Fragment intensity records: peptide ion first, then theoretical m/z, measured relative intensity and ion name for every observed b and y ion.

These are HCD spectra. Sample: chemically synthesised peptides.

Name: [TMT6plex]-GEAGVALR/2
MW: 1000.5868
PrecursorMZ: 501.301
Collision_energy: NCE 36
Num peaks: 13
175.119 92 y1
287.192 6 b1
288.203 5 y2
359.240 2 y3
416.234 18 b2
487.271 6 b3
515.330 8 y5
544.293 48 b4
586.367 25 y6
643.361 79 b5
714.398 100 b6
715.410 19 y7
827.482 28 b7

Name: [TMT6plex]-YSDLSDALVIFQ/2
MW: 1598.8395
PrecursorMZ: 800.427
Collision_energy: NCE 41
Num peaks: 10
147.076 49 y1
294.145 48 y2
393.234 5 b1
595.292 38 b3
708.377 15 b4
795.409 6 b5
910.436 66 b6
981.473 100 b7
1094.557 63 b8
1193.625 31 b9

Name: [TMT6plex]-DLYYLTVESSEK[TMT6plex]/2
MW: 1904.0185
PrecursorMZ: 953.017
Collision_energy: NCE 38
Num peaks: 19
345.197 100 b1
376.276 60 y1
458.281 77 b2
505.318 13 y2
592.350 18 y3
621.345 93 b3
679.382 46 y4
784.408 73 b4
808.425 35 y5
897.492 44 b5
907.493 24 y6
998.540 28 b6
1008.541 43 y7
1097.608 6 b7
1121.625 30 y8
1226.651 15 b8
1284.688 24 y9
1313.683 4 b9
1447.752 11 y10

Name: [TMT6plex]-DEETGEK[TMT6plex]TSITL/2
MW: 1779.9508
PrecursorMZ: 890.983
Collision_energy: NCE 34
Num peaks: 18
132.102 1 y1
233.150 13 y2
345.197 76 b1
474.240 40 b2
603.282 39 b3
624.330 38 b7++
674.853 40 b8++
718.369 100 b9++
774.911 55 b10++
825.435 36 b11++
890.394 21 b6
1020.614 2 y7
1077.635 8 y8
1178.683 8 y9
1247.652 1 b7
1307.726 5 y10
1348.700 1 b8
1436.768 6 y11

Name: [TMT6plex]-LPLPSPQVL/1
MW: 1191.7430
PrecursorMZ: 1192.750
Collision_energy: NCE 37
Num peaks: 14
132.102 2 y1
343.254 100 b1
359.229 2 y3
440.307 39 b2
456.282 39 y4
543.314 4 y5
553.391 53 b3
640.366 13 y6
650.444 2 b4
737.476 12 b5
753.451 2 y7
850.503 4 y8
962.587 5 b7
1061.656 2 b8

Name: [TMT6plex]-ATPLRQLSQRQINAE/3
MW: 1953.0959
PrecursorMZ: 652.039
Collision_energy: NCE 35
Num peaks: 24
148.060 40 y1
219.098 50 y2
301.207 28 b1
333.140 16 y3
384.750 100 b5++
402.255 90 b2
448.779 18 b6++
505.321 43 b7++
548.837 31 b8++
612.392 49 b4
612.867 46 b9++
671.863 7 y11++
690.917 31 b10++
730.384 9 y6
754.947 4 b11++
768.493 3 b5
776.931 24 y13++
811.489 7 b12++
827.455 21 y14++
858.443 9 y7
868.510 6 b13++
945.475 28 y8
1058.559 15 y9
1186.617 21 y10

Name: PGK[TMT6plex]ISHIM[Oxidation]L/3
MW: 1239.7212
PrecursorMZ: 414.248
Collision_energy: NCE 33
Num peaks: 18
132.102 7 y1
155.081 13 b2
256.673 20 b3++
279.137 17 y2
313.215 3 b4++
356.731 5 b5++
392.221 4 y3
425.261 100 b6++
481.803 14 b7++
512.339 17 b3
529.280 3 y4
543.831 1 y7++
555.321 4 b8++
572.341 11 y8++
616.312 3 y5
625.423 12 b4
712.456 7 b5
849.514 2 b6

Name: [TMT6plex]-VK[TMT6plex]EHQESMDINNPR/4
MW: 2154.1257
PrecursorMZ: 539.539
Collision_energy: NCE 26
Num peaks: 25
175.119 14 y1
272.172 14 y2
360.890 43 b5+++
386.215 11 y3
403.905 100 b6+++
408.273 7 b3++
432.915 86 b7+++
476.595 7 b8+++
476.803 89 b4++
500.258 50 y4
514.938 93 b9+++
540.832 21 b5++
552.632 4 b10+++
590.647 7 b11+++
602.275 7 y10++
605.353 21 b6++
613.342 29 y5
648.869 25 b7++
714.389 7 b8++
728.369 57 y6
771.903 50 b9++
828.445 7 b10++
859.409 29 y7
946.441 36 y8
1075.484 14 y9